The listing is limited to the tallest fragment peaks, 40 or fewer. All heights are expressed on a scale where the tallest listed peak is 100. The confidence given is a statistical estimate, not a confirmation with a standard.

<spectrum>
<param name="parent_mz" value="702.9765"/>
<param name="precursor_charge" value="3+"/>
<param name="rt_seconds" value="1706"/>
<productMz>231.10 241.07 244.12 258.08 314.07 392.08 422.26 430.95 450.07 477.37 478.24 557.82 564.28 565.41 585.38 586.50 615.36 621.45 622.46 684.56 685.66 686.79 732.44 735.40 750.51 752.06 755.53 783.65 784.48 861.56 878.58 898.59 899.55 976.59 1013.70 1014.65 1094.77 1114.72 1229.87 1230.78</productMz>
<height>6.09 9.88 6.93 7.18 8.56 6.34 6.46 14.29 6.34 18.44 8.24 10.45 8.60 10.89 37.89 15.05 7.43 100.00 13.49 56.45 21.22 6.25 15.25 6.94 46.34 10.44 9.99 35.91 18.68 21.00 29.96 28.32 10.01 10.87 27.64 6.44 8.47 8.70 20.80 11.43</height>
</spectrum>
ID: TRPDDVVDDTDQEGSSTNR
Assignment confidence: 0.99
Mods: none; Elemental formula: C81H131N27O39; Monoisotopic mass: 2105.9097 Da; Precursor mass error: -1.0 ppm; Cleavages seen: 10 of 18; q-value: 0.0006; Precursor neutral mass: 2105.908 Da; Peptide ends: one end was not made by the enzyme; Stretches of unproven order: T1-D5, G14-S15, S16-R19
Annotated peaks: b8++ = 450.07 | y4 = 477.37 | b10++ = 557.82 | b5 = 585.38 | b5 isotope = 586.50 | b11++ = 615.36 | y6 = 621.45 | y6 isotope = 622.46 | b6 = 684.56 | b6 isotope = 685.66 | y7-H2O = 732.44 | y7 = 750.51 | a7 = 755.53 | b7 = 783.65 | b7 isotope = 784.48 | y8-NH3 = 861.56 | y8 = 878.58 | b8 = 898.59 | b8 isotope = 899.55 | y9-NH3 = 976.59 | b9 = 1013.70 | b9 isotope = 1014.65 | y10 = 1094.77 | b10 = 1114.72

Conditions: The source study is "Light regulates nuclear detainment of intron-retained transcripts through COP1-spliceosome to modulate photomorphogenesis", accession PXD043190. The specimen is from Arabidopsis thaliana. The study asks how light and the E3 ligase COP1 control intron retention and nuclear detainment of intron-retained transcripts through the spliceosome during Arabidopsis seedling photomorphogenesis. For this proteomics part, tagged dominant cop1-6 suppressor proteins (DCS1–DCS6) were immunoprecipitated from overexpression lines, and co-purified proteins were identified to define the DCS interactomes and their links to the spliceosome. Experimental condition: genotype: DCS4 overexpression (Flag tag); treatment: immunoprecipitation bait DCS4 (Flag tag). The peptides result from digestion with trypsin. The mass spectrometer used was Orbitrap Fusion, with HCD as the fragmentation method. The fragment scans are low resolution (about ±0.5 m/z).